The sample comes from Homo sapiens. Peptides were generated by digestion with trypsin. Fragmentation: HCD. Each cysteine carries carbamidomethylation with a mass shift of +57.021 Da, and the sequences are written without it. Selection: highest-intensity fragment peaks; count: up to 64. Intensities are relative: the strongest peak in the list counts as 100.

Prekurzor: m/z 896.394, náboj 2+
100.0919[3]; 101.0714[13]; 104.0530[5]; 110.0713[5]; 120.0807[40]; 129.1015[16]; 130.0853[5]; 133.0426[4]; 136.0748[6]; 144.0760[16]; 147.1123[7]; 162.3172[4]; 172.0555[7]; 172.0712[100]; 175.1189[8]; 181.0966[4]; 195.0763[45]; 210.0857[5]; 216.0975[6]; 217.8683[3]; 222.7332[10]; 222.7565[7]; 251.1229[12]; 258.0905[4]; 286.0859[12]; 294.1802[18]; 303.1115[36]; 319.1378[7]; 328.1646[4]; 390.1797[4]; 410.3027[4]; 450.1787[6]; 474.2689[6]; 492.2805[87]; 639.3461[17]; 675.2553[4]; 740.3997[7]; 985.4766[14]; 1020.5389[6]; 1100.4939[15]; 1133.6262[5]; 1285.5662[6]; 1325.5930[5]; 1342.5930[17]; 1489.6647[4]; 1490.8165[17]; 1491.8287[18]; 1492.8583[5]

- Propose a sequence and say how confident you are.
  (+43.01)-QMFGNADMNTFPTFK (99%)

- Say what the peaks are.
  147.1123 is y_1 | 294.1802 is y_2 | 492.2805 is y_4 | 639.3461 is y_5 | 740.3997 is y_6 | 985.4766 is y_8 | 1100.4939 is y_9 | 1285.5662 is y_11 | 1342.5930 is y_12 | 1489.6647 is y_13 | 172.0712 is b_1 | 303.1115 is b_2 | 450.1787 is b_3 | 129.1015 is y_1-18 | 130.0853 is y_1-17 | 474.2689 is y_4-18 | 1325.5930 is y_12-17 | 286.0859 is b_2-17 | 675.2553 is b_6-17 | 144.0760 is a_1 | 216.0975 is int NT | 319.1378 is int FGN | 101.0714 is immonium Q | 104.0530 is immonium M | 120.0807 is immonium F

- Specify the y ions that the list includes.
  y1, y2, y4, y5, y6, y8, y9, y11, y12 and y13.

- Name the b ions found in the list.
  b1, b2 and b3.

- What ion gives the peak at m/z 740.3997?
  At m/z 740.3997 the ion is y_6, which denotes the last 6 residues (TFPTFK), charge 1+.